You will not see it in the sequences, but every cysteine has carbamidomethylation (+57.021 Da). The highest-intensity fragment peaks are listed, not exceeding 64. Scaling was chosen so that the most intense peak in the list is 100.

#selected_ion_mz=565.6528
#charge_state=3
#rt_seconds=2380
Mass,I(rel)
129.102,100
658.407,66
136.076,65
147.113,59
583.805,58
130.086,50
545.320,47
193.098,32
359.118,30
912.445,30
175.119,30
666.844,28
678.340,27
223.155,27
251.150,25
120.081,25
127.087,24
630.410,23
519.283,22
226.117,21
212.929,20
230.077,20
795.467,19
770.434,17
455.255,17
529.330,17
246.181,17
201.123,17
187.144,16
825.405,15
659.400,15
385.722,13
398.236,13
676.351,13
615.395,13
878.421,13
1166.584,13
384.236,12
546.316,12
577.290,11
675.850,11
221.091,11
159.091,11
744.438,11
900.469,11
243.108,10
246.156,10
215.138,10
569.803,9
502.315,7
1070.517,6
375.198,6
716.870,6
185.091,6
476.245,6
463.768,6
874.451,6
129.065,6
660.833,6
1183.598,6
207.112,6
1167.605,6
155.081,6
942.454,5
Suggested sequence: GRLAFLHNQEPSVVK
Estimated confidence: 90%
Other contenders: nothing close
Modifications: none; Formula: C76H123N23O21; Intensity explained: 48%; Bond coverage: 9 of 14; Source protein: Ras GTPase-activating-like protein IQGAP1 (DPMN_106592, A0A9D4K591); Neutral mass: 1693.937 Da
Annotated peaks: y1-H2O (129.102), b6 (658.407), y1 (147.113), b10²⁺ (583.805), y1-NH3 (130.086), b5 (545.320), b12-H2O²⁺ (666.844), imm. F (120.081), a6 (630.410), b9²⁺ (519.283), b7 (795.467), b8²⁺ (455.255), y5 (529.330), y2 (246.181), b7²⁺ (398.236), y12-NH3²⁺ (676.351), b10 (1166.584), b12²⁺ (675.850), y8 (900.469), b13-NH3²⁺ (716.870)

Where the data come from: Sample source (organism): Dreissena polymorpha. Proteins were digested with trypsin. Acquisition instrument: Q Exactive HF.